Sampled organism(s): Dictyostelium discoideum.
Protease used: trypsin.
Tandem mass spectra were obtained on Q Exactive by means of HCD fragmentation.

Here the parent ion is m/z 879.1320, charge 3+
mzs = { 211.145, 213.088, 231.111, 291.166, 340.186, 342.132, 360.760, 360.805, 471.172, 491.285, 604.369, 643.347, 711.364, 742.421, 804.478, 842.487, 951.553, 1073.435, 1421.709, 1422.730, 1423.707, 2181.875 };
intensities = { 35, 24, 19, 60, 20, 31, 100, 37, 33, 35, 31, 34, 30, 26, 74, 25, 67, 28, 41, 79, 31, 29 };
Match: VVFGPELVMLEPDEEFTVLSLSGK, probable, 90%
Modifications: none; Monoisotopic mass: 2634.3503 Da; Share of listed intensity explained: 53%; Backbone bonds with an ion: 7 of 23; Taxon: Dictyostelium discoideum; Order taken from the database: V1-L7, V8-E11, P12-E15, T17-V18, S20-L21, S22-K24
Identified fragments:
213.088: int(PD)
291.166: y3
340.186: int(PEL)
342.132: int(EPD)
471.172: int(EPDE)
491.285: y5
604.369: y6
711.364: y13(2+)
742.421: b7
804.478: y8
951.553: y9
1421.709: y13